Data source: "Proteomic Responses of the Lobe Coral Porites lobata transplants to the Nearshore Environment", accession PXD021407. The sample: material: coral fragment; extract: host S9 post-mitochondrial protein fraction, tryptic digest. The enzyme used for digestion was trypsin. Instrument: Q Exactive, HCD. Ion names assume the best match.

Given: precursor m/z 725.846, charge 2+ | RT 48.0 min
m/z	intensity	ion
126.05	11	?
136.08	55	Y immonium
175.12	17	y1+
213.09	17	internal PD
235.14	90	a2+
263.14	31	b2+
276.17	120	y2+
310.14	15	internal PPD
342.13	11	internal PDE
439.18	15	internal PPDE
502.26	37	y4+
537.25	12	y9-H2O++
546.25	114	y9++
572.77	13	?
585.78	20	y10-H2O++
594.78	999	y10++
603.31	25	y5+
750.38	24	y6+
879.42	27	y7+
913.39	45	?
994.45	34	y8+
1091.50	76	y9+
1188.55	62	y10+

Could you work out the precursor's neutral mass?
Multiplying (m/z − 1.00728) by 2 gives a neutral mass of 1449.677 Da.

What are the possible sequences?
YVPPDEFTPETR
Match confidence: 0.99

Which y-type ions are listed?
y1, y2, y4, y5, y6, y7, y8, y9 and y10.

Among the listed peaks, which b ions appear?
b2.